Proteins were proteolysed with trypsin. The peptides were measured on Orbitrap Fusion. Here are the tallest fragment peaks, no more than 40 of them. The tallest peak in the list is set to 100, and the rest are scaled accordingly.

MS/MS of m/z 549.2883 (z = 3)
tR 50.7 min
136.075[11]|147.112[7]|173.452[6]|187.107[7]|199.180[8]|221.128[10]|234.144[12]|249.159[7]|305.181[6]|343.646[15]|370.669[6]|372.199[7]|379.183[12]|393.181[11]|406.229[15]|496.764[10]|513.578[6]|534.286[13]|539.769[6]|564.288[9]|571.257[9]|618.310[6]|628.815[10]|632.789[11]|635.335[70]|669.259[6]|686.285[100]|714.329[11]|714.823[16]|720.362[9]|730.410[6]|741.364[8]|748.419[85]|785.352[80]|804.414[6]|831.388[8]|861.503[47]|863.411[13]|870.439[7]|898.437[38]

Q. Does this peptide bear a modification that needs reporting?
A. No, nothing to report.

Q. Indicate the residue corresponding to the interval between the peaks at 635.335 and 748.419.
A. The gap comes to 113.084. The residue that fits is leucine or isoleucine (L/I), residue mass 113.084.

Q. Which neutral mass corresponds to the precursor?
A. Subtract 1.00728 from the m/z and multiply the result by 3: 1644.843 Da.

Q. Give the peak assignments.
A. y1+ +K = 147.112 | y3+ +GT = 305.181 | y4+ +T = 406.229 | y5+ +Q = 534.286 | y6+ +T = 635.335 | y7+ +I = 748.419 | y8+ +I = 861.503 | b5+ = 571.257 | b6+ +D = 686.285 | b6++ = 343.646 | b7+ +V = 785.352 | b7++ = 393.181 | b8+ +I = 898.437 | y6-NH3+ = 618.310 | y7-H2O+ = 730.410 | b6-NH3+ = 669.259 | b14-H2O++ = 741.364 | a8+ = 870.439

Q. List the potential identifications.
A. NRDGQDVIITQTGTK
Match probability: 0.99

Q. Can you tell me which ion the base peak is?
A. The signal at m/z 686.285 corresponds to b6+, namely the first 6 residues (NRDGQD), charge 1+.